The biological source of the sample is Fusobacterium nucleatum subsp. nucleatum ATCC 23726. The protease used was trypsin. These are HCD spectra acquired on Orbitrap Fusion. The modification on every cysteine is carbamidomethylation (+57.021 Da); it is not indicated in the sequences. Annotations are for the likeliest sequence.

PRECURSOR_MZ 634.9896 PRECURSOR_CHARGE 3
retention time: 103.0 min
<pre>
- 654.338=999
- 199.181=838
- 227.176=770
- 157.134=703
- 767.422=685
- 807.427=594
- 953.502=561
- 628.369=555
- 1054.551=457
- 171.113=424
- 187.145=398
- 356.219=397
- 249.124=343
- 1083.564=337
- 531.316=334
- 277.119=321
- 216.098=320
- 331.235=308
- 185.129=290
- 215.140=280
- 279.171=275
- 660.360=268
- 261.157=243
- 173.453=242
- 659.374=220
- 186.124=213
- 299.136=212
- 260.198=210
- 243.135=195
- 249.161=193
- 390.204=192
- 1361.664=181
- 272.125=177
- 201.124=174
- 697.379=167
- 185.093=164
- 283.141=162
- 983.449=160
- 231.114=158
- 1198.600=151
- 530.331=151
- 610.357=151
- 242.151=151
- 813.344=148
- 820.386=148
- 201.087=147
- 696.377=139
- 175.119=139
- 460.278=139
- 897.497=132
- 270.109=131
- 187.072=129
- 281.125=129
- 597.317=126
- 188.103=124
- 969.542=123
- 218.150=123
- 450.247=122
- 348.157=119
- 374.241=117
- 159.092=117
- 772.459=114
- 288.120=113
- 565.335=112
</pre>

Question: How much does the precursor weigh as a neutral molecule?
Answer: A neutral mass of 1901.947 Da follows from (m/z − 1.00728) × 3.

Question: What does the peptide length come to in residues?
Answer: The peptide has 17 residues.

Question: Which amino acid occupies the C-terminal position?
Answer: K, lysine.

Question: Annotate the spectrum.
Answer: y2 +LK = 260.198, y3 +A = 331.235, y4 +E = 460.278, y5 +A = 531.316, y6 +E = 660.360, y7 +F = 807.427, y10 +DYI = 1198.600, y11 +Y = 1361.664, b2 +VA = 171.113, b3 +A = 242.151, b8 = 820.386, b9 +Y = 983.449, int. AEA = 272.125, int. FEA = 348.157, int. IFE = 390.204

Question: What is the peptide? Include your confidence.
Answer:
- VAADGKYDYIFEAEALK: 0.99

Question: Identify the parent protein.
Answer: Outer membrane protein (HMPREF0397_1767, D5REY2), residues 123 to 139.

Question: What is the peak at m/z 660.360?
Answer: m/z 660.360 is y6: the last 6 residues (EAEALK), charge 1+.